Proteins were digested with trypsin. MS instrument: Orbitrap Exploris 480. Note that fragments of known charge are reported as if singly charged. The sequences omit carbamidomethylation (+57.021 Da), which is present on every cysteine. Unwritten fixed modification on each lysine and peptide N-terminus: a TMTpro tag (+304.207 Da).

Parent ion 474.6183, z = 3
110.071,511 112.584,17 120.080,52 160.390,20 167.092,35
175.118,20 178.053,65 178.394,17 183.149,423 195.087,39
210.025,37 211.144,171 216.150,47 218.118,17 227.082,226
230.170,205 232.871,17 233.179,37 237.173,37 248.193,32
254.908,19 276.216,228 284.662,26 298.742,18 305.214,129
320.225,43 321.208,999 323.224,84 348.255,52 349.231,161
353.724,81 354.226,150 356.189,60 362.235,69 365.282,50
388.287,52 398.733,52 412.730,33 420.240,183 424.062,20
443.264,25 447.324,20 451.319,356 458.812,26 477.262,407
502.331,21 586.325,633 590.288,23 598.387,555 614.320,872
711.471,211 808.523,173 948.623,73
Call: DGHPLFK (prob. 0.98)
Modifications: only the fixed ones
Precursor error: +0.5 ppm
Share of listed intensity explained: 61%
Bond coverage: 6 of 6
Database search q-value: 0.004
Order taken from the database: none
Marked peaks: 451.319: y1; 598.387: y2; 711.471: y3; 808.523: y4; 420.240: b1; 477.262: b2; 614.320: b3; 356.189: b4++; 412.730: b5++; 586.325: a3; 167.092: internal GH-CO; 183.149: internal PL-CO; 195.087: internal GH; 211.144: internal PL; 110.071: H immonium; 120.080: F immonium; 305.214: intact tag